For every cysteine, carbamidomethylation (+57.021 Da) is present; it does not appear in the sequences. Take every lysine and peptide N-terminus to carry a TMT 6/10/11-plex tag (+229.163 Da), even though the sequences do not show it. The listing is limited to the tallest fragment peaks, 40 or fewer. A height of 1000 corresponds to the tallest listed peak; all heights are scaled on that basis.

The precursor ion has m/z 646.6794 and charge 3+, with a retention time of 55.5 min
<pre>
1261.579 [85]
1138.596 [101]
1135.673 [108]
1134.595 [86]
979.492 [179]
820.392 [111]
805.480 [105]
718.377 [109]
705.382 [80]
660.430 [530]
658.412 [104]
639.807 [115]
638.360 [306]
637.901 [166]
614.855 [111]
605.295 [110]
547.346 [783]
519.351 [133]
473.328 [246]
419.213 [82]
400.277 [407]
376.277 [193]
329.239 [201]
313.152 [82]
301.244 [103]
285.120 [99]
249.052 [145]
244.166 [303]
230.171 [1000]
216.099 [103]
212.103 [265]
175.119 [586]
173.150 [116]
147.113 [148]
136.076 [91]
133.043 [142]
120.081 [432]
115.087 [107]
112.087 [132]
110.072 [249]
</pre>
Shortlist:
1. VAFIPNTESSSASSRR, high
Mods: only the fixed ones
Elemental formula: C79[13C]4H137N24[15N]O28
Monoisotopic mass: 1937.0169 Da
Precursor mass error: -0.3 ppm
Intensity explained: 60%
Cleavages seen: 6 of 15
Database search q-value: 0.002
Protein: UDP-glucose:glycoprotein glucosyltransferase (Uggt, Q09332)
Organism: Drosophila melanogaster
Precursor neutral mass: 1937.016 Da
Residues whose order the peaks leave open: P5-E8, S9-R15
Peak assignments: {"cleaved tag": 230.171, "b3": 547.346, "y1": 175.119, "b4": 660.430, "imm(F)": 120.081, "b2": 400.277, "int PN": 212.103, "b1": 329.239, "a3": 519.351, "imm(R-NH3)": 112.087, "y12^2": 639.807, "y8-NH3": 820.392, "int NT": 216.099, "a1": 301.244, "y12-NH3": 1261.579, "int PNT": 313.152, "y8^2": 419.213}

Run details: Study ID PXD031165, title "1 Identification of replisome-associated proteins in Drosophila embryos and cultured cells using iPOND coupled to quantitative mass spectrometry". Sample species: Drosophila melanogaster. Sample conditions: extract: iPOND streptavidin pull-down of EdU-labelled nascent chromatin; multiplexed conditions: EdU pulse and thymidine chase replicates. Cleaved with trypsin. Which fragmentation method? HCD.